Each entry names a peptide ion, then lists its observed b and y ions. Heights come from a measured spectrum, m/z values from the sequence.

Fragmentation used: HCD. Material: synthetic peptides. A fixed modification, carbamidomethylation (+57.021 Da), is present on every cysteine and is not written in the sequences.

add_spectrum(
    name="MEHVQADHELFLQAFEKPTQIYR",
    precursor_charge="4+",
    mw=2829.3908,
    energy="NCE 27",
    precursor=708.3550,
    Mz=[261.090,389.216,398.149,474.703,539.225,591.319,595.767,669.301,674.027,690.867,747.409,777.425,778.734,789.872,811.340,811.757,820.943,825.391,857.443,877.485,900.457,942.007,963.446],
    i=[33.3,33.3,33.3,33.3,83.3,16.7,50.0,50.0,16.7,50.0,50.0,100.0,33.3,33.3,16.7,33.3,50.0,50.0,50.0,66.7,16.7,33.3,33.3],
    ann=["b2","y6++","b3","b8++","b9++","y9++","b10++","b11++","y16+++","y11++","y12++","y6","y19+++","b13++","b7","y20+++","y13++","b14++","y21+++","y14++","y22+++","y15++","b16++"]
)

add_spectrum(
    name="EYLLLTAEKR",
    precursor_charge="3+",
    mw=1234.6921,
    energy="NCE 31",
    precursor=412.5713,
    Mz=[175.119,252.150,293.113,302.674,303.214,359.216,406.197,415.758,432.257,472.300,503.294,604.341,717.425,830.509],
    i=[16.0,8.0,4.0,50.0,26.0,70.0,2.0,50.0,15.0,18.0,44.0,100.0,47.0,8.0],
    ann=["y1","y4++","b2","y5++","y2","y6++","b3","y7++","y3","y8++","y4","y5","y6","y7"]
)

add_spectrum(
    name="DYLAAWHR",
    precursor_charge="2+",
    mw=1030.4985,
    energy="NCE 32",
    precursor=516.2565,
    Mz=[175.119,279.098,285.151,312.178,320.669,377.211,392.182,458.743,463.219,498.257,534.256,569.294,640.331,753.415],
    i=[13.0,46.0,3.0,10.0,7.0,12.0,15.0,3.0,5.0,21.0,2.0,50.0,100.0,51.0],
    ann=["y1","b2","y4++","y2","y5++","y6++","b3","y7++","b4","y3","b5","y4","y5","y6"]
)

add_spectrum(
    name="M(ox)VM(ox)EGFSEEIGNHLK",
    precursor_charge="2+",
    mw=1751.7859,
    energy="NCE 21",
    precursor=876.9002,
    Mz=[247.111,260.197,394.146,397.256,523.189,568.320,681.404,727.279,753.848,803.847,810.447,1026.521,1072.396,1173.590,1185.480,1230.611,1359.654,1506.689],
    i=[17.3,18.7,30.7,12.0,34.7,49.3,28.0,41.3,100.0,34.7,13.3,56.0,22.7,17.3,29.3,49.3,34.7,29.3],
    ann=["b2","y2","b3","y3","b4","y5","y6","b6","y13++","b14++","y7","y9","b9","y10","b10","y11","y12","y13"]
)

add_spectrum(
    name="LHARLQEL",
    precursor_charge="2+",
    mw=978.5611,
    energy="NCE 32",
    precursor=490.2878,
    Mz=[132.102,239.648,251.150,261.145,322.187,360.219,424.741,433.746,478.288,591.373,658.388,719.431,729.425,848.474,866.484],
    i=[9.0,2.0,40.0,1.0,3.0,13.0,18.0,96.0,5.0,3.0,11.0,9.0,100.0,6.0,15.0],
    ann=["y1","b4++","b2","y2","b3","b6++","b7++","y7++","b4","b5","y5","b6","y6","b7","y7"]
)

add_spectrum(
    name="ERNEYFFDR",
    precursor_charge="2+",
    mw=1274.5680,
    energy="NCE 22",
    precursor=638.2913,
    Mz=[175.119,286.151,290.146,400.194,437.214,529.237,573.770,584.283,692.300,747.346,839.368,986.437,990.432,1101.464],
    i=[69.0,7.0,2.0,4.0,4.0,13.0,100.0,8.0,5.0,14.0,8.0,4.0,10.0,54.0],
    ann=["y1","b2","y2","b3","y3","b4","y8++","y4","b5","y5","b6","b7","y7","b8"]
)

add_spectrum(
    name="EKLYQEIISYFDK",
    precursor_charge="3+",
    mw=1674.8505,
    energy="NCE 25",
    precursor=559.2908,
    Mz=[147.113,262.140,286.639,330.155,371.229,386.697,396.200,409.208,443.239,452.742,552.800,572.271,659.304,662.351,772.388,791.393,885.472,904.477,1014.514,1017.562],
    i=[1.0,5.0,1.0,3.0,1.0,11.0,7.0,11.0,3.0,6.0,1.0,17.0,89.0,3.0,100.0,41.0,15.0,24.0,7.0,2.0],
    ann=["y1","y2","y4++","y5++","b3","y6++","b6++","y3","y7++","b7++","b9++","y4","y5","b5","y6","b6","y7","b7","y8","b8"]
)

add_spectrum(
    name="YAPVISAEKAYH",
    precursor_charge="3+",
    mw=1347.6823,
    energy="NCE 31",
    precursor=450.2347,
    Mz=[156.077,235.108,259.640,319.140,359.680,390.177,403.196,459.738,509.272,518.272,557.798,593.317,647.315,718.352,805.384,918.468,959.520,1017.536],
    i=[67.4,67.4,6.1,16.3,6.1,32.7,30.6,87.7,38.8,22.4,91.8,10.2,14.3,26.5,100.0,83.7,12.2,10.2],
    ann=["y1","b2","y4++","y2","y6++","y3","y7++","y8++","y9++","y4","y10++","y11++","y5","y6","y7","y8","b9","y9"]
)

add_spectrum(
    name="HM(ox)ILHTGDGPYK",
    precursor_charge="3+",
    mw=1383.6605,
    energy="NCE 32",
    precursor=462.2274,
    Mz=[147.113,285.102,310.176,324.668,369.177,375.192,398.186,403.703,407.229,437.706,461.216,464.250,489.727,494.248,511.270,538.253,550.790,579.277,619.785,624.308,636.299,648.329,737.346,874.405,978.446,987.489],
    i=[62.0,27.0,13.0,28.0,3.0,11.0,29.0,5.0,14.0,18.0,22.0,67.0,100.0,6.0,50.0,16.0,4.0,18.0,3.0,9.0,51.0,9.0,76.0,15.0,6.0,5.0],
    ann=["y1","b2","y2","b5++","y7++","b6++","b3","b7++","y3","y8++","b8++","y4","b9++","y9++","b4","b10++","y10++","y5","b11++","y11++","y6","b5","y7","y8","b9","y9"]
)

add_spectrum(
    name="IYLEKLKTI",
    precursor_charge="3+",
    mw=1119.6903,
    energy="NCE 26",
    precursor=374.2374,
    Mz=[132.102,233.150,277.155,361.245,366.237,422.779,474.329,495.305,504.310,602.424,647.376,731.466,844.550],
    i=[36.4,22.7,36.4,13.6,9.1,45.5,9.1,13.6,100.0,18.2,13.6,54.5,18.2],
    ann=["y1","y2","b2","y3","y6++","y7++","y4","b8++","y8++","y5","b5","y6","y7"]
)

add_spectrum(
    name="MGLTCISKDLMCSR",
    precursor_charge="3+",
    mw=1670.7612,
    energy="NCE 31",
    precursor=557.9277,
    Mz=[175.119,189.069,262.151,277.115,302.153,403.201,422.182,455.218,498.734,503.738,553.222,555.276,635.291,666.306,685.815,742.357,763.348,770.868,781.333,909.428,996.460,1006.470,1109.544,1119.554,1269.575],
    i=[4.0,23.0,3.0,2.0,7.0,2.0,13.0,3.0,7.0,2.0,16.0,7.0,25.0,12.0,54.0,18.0,2.0,100.0,19.0,7.0,22.0,2.0,5.0,1.0,2.0],
    ann=["y1","b2","y2","y4++","b3","b4","y3","y7++","y8++","b9++","y4","y9++","y10++","y5","y11++","y12++","b7","y13++","y6","y7","y8","b9","y9","b10","y10"]
)

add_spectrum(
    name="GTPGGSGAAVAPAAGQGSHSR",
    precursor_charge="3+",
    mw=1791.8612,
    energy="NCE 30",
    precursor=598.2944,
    Mz=[159.076,262.151,272.135,336.165,364.675,399.210,400.194,435.712,484.239,486.242,519.757,543.263,569.292,604.810,640.329,668.839,671.322,712.355,728.343,740.866,769.377,799.381,817.903,870.418,967.470,1038.508,1137.576,1208.613],
    i=[7.5,4.5,3.0,3.0,9.0,6.0,13.4,3.0,100.0,3.0,37.3,17.9,11.9,7.5,6.0,4.5,6.0,3.0,34.3,7.5,13.4,20.9,23.9,11.9,65.7,16.4,3.0,1.5],
    ann=["b2","y2","y5++","y6++","y7++","y3","y8++","y9++","y10++","y4","y11++","y5","y12++","y13++","y14++","y15++","y6","y16++","y7","y17++","y18++","y8","y19++","y9","y10","y11","y12","y13"]
)

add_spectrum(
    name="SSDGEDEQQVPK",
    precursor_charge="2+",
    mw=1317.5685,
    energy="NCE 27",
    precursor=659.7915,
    Mz=[147.113,175.071,244.166,290.098,343.234,347.120,471.293,476.162,572.759,591.189,599.351,616.276,720.232,728.394,843.421,848.290,972.463,976.349,1029.485,1075.417,1144.512],
    i=[5.0,13.0,100.0,7.0,12.0,4.0,6.0,6.0,6.0,3.0,8.0,3.0,2.0,9.0,28.0,3.0,8.0,6.0,19.0,16.0,16.0],
    ann=["y1","b2","y2","b3","y3","b4","y4","b5","y10++","b6","y5","y11++","b7","y6","y7","b8","y8","b9","y9","b10","y10"]
)

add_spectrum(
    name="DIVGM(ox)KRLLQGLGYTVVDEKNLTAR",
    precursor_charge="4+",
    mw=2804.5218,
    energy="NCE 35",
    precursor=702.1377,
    Mz=[175.119,229.118,246.156,328.187,347.204,348.207,351.716,385.208,416.238,460.288,473.751,521.807,523.285,554.640,572.820,574.331,585.837,614.348,623.344,670.890,699.400,702.042,704.875,733.386,758.769,780.932,816.440,818.439,826.788,831.468,854.132,859.811,880.990,930.524,946.495,988.038,1045.564,1144.632,1245.680],
    i=[44.4,100.0,11.1,11.1,27.8,5.6,19.4,5.6,30.6,25.0,22.2,5.6,27.8,2.8,13.9,77.8,8.3,5.6,19.4,8.3,11.1,13.9,5.6,13.9,5.6,5.6,2.8,11.1,19.4,33.3,2.8,13.9,5.6,2.8,50.0,8.3,27.8,8.3,5.6],
    ann=["y1","b2","y2","b3","y3","b9+++","y6++","b4","y7++","y4","y8++","b9++","y9++","b15+++","y10++","y5","b10++","b11++","y11++","b12++","b13++","b19+++","y12++","y13++","y20+++","b14++","b7","y15++","y22+++","y7","b23+++","y23+++","b16++","b17++","y8","b18++","y9","y10","y11"]
)